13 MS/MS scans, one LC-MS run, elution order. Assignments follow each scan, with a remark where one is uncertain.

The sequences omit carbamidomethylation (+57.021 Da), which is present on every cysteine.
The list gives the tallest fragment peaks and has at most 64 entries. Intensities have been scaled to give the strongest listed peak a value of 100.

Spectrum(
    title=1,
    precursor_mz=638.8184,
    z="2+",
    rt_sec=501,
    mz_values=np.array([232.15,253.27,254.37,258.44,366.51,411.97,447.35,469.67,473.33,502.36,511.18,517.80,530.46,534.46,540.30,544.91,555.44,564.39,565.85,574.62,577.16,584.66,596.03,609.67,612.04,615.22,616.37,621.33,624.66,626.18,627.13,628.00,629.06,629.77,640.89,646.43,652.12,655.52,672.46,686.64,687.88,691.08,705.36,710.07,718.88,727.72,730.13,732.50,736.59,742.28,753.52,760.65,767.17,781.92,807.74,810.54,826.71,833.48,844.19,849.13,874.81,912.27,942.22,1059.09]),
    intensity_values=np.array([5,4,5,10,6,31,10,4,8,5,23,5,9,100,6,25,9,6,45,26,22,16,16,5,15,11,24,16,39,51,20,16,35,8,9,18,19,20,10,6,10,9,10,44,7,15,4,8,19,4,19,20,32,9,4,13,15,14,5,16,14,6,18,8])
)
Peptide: not identified
Neutral mass: 1275.622 Da

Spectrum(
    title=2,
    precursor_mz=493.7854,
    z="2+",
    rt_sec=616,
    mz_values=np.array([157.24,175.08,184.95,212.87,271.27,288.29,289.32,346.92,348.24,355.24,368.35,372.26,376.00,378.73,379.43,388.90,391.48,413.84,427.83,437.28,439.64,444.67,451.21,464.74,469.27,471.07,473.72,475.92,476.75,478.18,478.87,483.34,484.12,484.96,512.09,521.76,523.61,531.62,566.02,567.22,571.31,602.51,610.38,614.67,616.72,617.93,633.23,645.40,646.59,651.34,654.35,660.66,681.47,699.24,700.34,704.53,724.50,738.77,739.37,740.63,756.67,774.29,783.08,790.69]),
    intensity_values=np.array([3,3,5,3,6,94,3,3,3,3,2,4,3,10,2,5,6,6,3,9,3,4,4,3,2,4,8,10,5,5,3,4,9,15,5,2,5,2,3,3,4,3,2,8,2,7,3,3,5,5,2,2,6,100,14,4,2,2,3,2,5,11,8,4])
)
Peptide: IVENKDLR (moderate)
Neutral mass: 985.556 Da
Ions assigned: 175.08 y1 +R | 288.29 y2 +L | 645.40 y5 +NKD | 774.29 y6 +E | 437.28 y7^2 +V | 699.24 b6 | 378.73 y6-H2O^2 | 484.96 precursor-H2O^2 | 700.34 b6+i

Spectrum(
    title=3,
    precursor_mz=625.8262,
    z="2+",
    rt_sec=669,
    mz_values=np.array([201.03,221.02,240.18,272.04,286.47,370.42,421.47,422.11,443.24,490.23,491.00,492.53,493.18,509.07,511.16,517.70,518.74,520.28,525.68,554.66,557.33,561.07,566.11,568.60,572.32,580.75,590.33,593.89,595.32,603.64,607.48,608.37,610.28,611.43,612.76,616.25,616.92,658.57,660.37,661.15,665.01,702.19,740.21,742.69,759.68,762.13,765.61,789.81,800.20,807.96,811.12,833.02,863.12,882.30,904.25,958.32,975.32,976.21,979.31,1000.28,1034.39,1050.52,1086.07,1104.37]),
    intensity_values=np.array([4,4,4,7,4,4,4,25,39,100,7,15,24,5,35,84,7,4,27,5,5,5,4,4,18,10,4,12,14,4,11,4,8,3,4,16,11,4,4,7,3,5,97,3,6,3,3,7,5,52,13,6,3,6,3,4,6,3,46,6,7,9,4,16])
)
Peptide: not identified
Neutral mass: 1249.638 Da

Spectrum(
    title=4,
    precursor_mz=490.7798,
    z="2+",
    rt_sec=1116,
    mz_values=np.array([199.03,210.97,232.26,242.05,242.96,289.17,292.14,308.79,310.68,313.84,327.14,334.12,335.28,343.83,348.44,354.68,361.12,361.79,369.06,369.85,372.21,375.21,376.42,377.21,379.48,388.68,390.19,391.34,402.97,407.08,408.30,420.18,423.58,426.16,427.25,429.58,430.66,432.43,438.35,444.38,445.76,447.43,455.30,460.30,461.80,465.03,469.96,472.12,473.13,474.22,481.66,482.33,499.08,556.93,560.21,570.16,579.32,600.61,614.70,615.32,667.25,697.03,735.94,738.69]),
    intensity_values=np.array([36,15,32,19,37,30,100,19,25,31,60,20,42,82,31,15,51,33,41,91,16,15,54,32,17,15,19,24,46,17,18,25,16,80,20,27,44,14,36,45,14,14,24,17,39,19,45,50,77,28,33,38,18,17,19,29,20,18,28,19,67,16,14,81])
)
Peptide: LEAPAPINR (moderate)
Neutral mass: 979.545 Da
Ions assigned: 289.17 y2 +NR | 499.08 y4 +PI | 570.16 y5 +A | 667.25 y6 +P | 369.85 y7^2 +A | 242.96 b2 +LE | 579.32 b6 | 481.66 precursor-H2O^2

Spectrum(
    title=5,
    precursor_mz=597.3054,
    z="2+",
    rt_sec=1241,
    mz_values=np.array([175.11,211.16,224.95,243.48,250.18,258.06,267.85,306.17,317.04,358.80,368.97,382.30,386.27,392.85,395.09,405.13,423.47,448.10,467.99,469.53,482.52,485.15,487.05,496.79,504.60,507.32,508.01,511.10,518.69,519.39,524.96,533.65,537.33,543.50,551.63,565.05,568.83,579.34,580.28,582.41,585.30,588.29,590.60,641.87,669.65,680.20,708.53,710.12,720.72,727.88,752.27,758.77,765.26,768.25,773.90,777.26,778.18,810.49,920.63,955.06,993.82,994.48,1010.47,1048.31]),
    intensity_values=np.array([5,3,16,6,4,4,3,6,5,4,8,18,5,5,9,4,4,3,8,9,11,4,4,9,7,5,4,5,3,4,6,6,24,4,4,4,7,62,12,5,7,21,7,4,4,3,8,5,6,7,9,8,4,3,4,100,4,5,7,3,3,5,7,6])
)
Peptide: unassigned
Neutral mass: 1192.596 Da

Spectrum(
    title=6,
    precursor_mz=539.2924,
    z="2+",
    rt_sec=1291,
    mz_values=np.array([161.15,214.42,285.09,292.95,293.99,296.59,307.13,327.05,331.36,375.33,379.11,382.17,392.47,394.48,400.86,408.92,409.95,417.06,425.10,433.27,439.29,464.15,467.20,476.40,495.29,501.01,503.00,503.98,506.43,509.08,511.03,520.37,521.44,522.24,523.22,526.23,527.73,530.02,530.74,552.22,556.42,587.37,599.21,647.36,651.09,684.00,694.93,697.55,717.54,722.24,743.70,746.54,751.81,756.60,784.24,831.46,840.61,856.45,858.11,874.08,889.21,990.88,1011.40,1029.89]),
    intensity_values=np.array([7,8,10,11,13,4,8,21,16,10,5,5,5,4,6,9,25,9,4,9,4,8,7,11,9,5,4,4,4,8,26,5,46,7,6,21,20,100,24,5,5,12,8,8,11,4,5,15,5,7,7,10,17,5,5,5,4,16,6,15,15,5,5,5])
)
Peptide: STDGTSILVGK (weak)
Neutral mass: 1076.570 Da
Ions assigned: 717.54 y7 | 285.09 y3-H2O | 756.60 y8-H2O | 856.45 b9-H2O | 161.15 a2 | 530.02 precursor-H2O^2

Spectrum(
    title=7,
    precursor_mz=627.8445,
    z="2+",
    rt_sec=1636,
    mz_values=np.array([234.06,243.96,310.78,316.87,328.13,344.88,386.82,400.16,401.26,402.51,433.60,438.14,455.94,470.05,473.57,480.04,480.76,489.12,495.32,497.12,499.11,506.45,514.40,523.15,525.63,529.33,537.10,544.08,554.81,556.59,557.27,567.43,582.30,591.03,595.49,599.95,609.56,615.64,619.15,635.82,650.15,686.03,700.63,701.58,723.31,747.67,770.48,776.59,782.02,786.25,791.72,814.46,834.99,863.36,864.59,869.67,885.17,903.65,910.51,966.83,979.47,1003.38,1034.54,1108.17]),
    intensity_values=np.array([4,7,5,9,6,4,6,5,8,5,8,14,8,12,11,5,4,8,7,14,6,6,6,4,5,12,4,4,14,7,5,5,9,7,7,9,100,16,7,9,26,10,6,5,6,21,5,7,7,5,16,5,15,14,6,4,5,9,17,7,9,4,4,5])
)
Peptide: ENTPLLNANIR (very weak)
Neutral mass: 1253.674 Da
Ions assigned: 910.51 y8 | 455.94 y8^2 | 506.45 y9^2 +T | 243.96 b2 +EN | 328.13 b3-NH3 | 537.10 b5-H2O

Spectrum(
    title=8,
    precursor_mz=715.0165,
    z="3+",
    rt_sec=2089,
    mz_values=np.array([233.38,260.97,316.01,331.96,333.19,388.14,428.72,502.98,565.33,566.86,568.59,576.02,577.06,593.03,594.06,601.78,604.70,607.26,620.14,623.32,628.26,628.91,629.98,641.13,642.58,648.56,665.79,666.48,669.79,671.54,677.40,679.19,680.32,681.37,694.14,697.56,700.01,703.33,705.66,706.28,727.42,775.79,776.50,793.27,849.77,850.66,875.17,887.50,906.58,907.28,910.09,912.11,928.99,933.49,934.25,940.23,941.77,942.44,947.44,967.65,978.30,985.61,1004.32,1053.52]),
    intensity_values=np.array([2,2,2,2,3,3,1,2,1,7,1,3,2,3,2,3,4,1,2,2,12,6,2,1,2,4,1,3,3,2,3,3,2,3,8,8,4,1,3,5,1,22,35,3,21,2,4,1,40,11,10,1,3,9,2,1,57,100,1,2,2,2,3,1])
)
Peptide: FIANM[Oxidation]PTEEVFSAPDFRR (strong)
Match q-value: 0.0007
Source protein: PepS aminopeptidase (C8U37_11095, A0A2T5IK37)
Taxon: Trichococcus patagoniensis
Neutral mass: 2142.028 Da
Ions assigned: 849.77 y14^2 | 906.58 y15^2 +N | 942.44 y16^2 +A | 628.26 y16^3 | 260.97 b2 +FI | 648.56 b11^2 | 907.28 b16^2 | 775.79 y13^2 or b14^2

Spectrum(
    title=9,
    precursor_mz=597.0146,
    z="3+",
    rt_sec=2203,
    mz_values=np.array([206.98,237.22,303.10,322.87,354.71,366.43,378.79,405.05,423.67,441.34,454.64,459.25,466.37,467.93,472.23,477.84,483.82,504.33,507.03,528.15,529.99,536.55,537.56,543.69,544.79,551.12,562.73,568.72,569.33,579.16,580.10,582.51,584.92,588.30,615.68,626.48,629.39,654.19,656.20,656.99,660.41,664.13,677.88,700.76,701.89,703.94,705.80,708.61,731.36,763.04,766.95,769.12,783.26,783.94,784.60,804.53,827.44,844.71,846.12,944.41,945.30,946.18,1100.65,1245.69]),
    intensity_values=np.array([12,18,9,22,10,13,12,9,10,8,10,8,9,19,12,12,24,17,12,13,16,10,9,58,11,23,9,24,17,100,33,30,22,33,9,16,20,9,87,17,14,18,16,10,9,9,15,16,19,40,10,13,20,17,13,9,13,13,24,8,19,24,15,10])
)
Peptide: TYNVIIPGKSLVELSR (moderate)
Neutral mass: 1788.022 Da
Ions assigned: 504.33 y4 | 466.37 y8^2 | 543.69 y10^2 +PG | 656.20 y12^2 +II | 705.80 y13^2 +V | 763.04 y14^2 +N | 844.71 y15^2 +Y

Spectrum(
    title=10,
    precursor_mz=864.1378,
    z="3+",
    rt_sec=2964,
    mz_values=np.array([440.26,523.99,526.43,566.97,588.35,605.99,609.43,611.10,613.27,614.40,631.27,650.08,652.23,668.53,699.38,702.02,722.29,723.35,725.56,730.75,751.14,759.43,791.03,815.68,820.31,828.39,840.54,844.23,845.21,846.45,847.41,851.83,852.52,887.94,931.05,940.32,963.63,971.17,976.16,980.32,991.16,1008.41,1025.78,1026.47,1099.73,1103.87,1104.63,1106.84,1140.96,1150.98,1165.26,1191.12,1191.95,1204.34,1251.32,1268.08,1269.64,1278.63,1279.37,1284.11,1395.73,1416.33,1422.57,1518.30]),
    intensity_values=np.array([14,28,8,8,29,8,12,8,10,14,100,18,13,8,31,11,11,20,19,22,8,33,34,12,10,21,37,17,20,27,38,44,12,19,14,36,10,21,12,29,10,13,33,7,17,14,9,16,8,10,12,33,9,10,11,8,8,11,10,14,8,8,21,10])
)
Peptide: AAITGSYGAALQAFTINPLVPGGTTAK (weak)
Neutral mass: 2589.392 Da
Ions assigned: 631.27 y7 | 940.32 y10 +PLV | 588.35 b13^2 | 931.05 b19^2 | 613.27 y7-H2O | 699.38 y14-H2O^2

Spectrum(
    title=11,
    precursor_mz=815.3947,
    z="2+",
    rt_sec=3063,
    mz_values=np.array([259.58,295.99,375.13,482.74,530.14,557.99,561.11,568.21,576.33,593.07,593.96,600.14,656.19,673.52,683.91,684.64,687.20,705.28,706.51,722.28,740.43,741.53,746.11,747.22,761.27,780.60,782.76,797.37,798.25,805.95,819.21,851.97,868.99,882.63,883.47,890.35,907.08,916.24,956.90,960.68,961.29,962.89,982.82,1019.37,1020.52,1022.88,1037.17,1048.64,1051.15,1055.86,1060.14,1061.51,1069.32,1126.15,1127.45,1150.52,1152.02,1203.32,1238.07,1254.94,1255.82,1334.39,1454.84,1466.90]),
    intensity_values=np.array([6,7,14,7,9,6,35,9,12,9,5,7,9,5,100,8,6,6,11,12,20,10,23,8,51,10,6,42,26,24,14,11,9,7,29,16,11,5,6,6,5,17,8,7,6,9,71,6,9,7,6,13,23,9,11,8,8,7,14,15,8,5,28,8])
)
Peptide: FSNMIFESLWNNK (very strong)
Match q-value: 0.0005
Source protein: Glucose-6-phosphate 1-dehydrogenase (zwf, A0A2T5ILC9)
Taxon: Trichococcus patagoniensis
Neutral mass: 1628.775 Da
Ions assigned: 375.13 y3 +NNK | 561.11 y4 +W | 761.27 y6 +SL | 890.35 y7 +E | 1037.17 y8 +F | 1150.52 y9 +I | 593.07 b5 | 740.43 b6 +F | 1069.32 b9 +ESL | 656.19 y5-H2O | 1019.37 y8-H2O | 722.28 b6-H2O | 741.53 b6+i | 1020.52 y8-H2O+i

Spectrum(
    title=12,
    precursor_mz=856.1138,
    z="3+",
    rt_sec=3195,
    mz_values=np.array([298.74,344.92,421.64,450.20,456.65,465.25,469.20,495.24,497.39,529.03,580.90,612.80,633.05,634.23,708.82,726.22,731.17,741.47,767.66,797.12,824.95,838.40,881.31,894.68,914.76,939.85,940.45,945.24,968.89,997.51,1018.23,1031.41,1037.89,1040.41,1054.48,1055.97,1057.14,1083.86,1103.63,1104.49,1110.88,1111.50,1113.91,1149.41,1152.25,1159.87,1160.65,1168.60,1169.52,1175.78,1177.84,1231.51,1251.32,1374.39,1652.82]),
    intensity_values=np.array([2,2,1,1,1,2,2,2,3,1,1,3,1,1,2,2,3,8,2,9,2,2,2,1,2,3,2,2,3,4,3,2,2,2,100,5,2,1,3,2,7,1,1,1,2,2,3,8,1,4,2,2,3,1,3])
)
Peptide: no confident match
Neutral mass: 2565.320 Da

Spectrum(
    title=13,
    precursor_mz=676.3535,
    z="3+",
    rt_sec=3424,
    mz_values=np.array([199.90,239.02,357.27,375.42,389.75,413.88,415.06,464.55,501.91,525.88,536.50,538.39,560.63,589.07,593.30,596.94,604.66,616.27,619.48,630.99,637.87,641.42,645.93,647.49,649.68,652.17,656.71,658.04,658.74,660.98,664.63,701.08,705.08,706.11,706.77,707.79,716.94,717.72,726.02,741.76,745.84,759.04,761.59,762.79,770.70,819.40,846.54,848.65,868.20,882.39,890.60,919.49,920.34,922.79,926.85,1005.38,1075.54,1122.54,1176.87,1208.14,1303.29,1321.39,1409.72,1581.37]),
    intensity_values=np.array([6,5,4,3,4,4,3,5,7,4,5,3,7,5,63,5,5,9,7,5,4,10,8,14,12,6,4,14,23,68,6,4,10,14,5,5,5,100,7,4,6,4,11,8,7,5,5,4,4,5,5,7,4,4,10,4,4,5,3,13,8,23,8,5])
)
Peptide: not identified
Neutral mass: 2026.039 Da

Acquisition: Source species: Trichococcus patagoniensis. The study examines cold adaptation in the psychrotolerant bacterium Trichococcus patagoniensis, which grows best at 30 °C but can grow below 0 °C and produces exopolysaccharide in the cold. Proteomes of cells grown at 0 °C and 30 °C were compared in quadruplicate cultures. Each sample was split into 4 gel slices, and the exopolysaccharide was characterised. Sample conditions: strain: DSM 18806T; material: cells; treatment: growth at 30 °C; extract: French press lysate, in-gel tryptic digest; fraction: gel slice b. Proteins were digested with trypsin. Precursors were fragmented using CID; instrument: LTQ Orbitrap. The fragment scans are low resolution (about ±0.5 m/z).